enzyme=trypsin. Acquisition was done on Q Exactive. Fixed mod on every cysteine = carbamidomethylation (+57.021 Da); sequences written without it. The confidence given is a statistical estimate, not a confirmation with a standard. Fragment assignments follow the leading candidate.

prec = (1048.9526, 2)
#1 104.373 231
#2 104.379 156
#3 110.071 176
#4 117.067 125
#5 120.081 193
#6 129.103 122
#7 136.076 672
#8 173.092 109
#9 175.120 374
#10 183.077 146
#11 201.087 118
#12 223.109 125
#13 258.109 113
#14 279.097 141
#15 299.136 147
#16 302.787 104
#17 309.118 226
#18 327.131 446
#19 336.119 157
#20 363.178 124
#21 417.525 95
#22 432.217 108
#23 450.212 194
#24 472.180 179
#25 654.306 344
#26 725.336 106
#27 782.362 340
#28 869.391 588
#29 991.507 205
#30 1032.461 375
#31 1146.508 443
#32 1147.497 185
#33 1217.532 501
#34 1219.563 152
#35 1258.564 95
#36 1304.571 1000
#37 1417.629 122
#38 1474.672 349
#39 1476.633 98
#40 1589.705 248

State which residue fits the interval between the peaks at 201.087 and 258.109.
Gap: 57.022 | Match: glycine (G) | Residue mass: 57.021

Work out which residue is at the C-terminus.
That is arginine (R).

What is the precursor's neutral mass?
That works out to 2095.891 Da: (m/z − 1.00728) × 2.

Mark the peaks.
175.12: y(1), 363.18: y(3), 450.21: y(4), 654.31: y(6), 725.34: y(7), 782.36: y(8), 869.39: y(9), 1032.46: y(10), 1146.51: y(11), 1217.53: y(12), 1304.57: y(13), 1417.63: y(14), 1474.67: y(15), 1589.71: y(16), 201.09: b(2), 258.11: b(3), 183.08: b(2)-H2O, 327.13: b(4)-H2O, 173.09: a(2), 279.10: int(YD), 336.12: int(YDG), 120.08: immonium F, 136.08: immonium Y

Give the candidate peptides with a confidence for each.
EAGSYDGLSANYSGAGFSGMR (prob. 0.99)

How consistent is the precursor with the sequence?
The calculated value is m/z 1048.9525, and the resulting error is +0.1 ppm.

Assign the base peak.
mz=1304.571; ion=y(13); description=the last 13 residues (SANYSGAGFSGMR), charge 1+

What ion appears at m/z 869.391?
The annotation at m/z 869.391 is y(9), which stands for the last 9 residues (SGAGFSGMR), charge 1+.

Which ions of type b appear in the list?
b2 and b3.